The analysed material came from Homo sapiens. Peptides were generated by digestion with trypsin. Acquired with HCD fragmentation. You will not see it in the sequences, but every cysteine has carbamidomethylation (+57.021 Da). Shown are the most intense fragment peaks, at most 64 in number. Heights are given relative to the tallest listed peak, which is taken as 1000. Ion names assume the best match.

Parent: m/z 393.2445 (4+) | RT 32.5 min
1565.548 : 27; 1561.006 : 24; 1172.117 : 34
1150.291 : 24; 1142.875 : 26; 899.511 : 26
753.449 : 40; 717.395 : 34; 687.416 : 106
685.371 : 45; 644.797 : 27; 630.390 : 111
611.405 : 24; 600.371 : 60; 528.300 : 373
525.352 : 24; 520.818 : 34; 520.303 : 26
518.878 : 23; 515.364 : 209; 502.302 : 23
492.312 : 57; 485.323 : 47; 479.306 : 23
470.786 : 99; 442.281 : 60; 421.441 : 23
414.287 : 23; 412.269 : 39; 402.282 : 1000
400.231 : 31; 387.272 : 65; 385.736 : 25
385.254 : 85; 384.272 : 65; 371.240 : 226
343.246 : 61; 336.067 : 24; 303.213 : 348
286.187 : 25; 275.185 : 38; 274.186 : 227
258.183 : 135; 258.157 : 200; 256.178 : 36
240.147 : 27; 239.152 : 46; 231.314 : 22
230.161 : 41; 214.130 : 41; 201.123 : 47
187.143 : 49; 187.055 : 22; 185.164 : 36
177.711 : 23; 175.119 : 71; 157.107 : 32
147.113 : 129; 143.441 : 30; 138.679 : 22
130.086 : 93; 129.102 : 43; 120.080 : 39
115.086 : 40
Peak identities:
mz,ion
147.113,y1 +K
303.213,y2 +R
402.282,y3 +V
515.364,y4 +L
258.183,y4^2
630.390,y5 +D
687.416,y6 +G
600.371,y11^2
258.157,b2 +RT
371.240,b3 +I
442.281,b4 +A
385.736,b7^2 +ART
470.786,b9^2 +LG
528.300,b10^2 +D
129.102,y1-H2O
130.086,y1-NH3
286.187,y2-NH3
384.272,y3-H2O
385.254,y3-NH3
520.818,y9-NH3^2
240.147,b2-H2O
753.449,b7-NH3
230.161,a2
343.246,a3
256.178,int VR
400.231,int AART
412.269,int IAAR
Best hit: RTIAARTLGDLVRK
Estimated probability: 0.99
Next best: none
Modifications: none; Formula: C67H124N24O19; Theoretical neutral mass: 1568.9475 Da; Intensity explained: 72%; From protein: Stalled ribosome sensor GCN1 (GCN1, Q92616); Position in protein: 1942-1955